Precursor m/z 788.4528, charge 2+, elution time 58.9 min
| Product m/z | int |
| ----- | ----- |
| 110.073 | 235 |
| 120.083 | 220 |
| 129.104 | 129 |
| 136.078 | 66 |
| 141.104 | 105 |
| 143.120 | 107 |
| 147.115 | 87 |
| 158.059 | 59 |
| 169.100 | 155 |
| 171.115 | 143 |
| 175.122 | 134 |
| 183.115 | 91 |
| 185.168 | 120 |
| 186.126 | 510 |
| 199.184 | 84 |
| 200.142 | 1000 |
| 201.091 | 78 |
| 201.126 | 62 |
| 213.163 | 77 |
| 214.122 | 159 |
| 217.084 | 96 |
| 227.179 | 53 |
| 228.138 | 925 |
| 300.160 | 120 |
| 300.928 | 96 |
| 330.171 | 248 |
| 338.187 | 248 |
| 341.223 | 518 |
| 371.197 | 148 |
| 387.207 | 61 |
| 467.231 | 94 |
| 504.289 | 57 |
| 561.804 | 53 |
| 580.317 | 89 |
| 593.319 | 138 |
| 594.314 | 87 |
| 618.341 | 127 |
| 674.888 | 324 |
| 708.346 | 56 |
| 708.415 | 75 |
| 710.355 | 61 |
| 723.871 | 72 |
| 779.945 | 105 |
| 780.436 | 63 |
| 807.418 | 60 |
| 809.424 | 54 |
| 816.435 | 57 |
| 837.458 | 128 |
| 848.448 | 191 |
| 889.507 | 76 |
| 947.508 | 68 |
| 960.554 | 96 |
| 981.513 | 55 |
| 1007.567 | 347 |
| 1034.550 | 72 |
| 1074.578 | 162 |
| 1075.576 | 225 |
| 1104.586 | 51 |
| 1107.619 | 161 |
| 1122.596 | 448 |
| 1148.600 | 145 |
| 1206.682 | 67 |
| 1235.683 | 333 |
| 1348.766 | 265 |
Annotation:
136.078 → imm(Y)
143.120 → int(GL-28)
171.115 → int(GL)
175.122 → y1
199.184 → int(IL-28)
200.142 → a2
227.179 → int(IL)
228.138 → b2
300.160 → int(GLE)
338.187 → y2
341.223 → b3
467.231 → y3
504.289 → y8^2
561.804 → y9^2
580.317 → y4
618.341 → y10^2
674.888 → y11^2
708.415 → y5
779.945 → precursor-17^2
837.458 → y6
1007.567 → y8
1104.586 → y9-18
1122.596 → y9
1235.683 → y10
1348.766 → y11
Proposed sequence: NILLDGLEKLEYR
Reliability: 0.99
Next best: none
Modified residues: none
Elemental formula: C71H118N18O22
Precursor error: +15.4 ppm
Share of listed intensity explained: 56%
Backbone bonds with an ion: 10 of 12
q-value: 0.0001
Source protein: Glutamine--fructose-6-phosphate aminotransferase [isomerizing] (glmS, A0A2X0QFP9)
Position in protein: 15-27
Neutral mass: 1574.891 Da
Order not shown by the fragments: N1-I2, G6-L7
Probable second peptide in the scan: TDLVNSVAEATELSK (2+), giving y1 147.115, b2 217.084, b3 330.171, y8 848.448, y10 1034.550, y11 1148.600

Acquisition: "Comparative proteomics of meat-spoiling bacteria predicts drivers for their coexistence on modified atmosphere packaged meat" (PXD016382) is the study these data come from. Experimental condition: material: bacterial cells; medium: meat simulation medium; time: exponential growth phase. Proteins were digested with trypsin. Mass spectrometer Q Exactive HF-X, fragmentation HCD.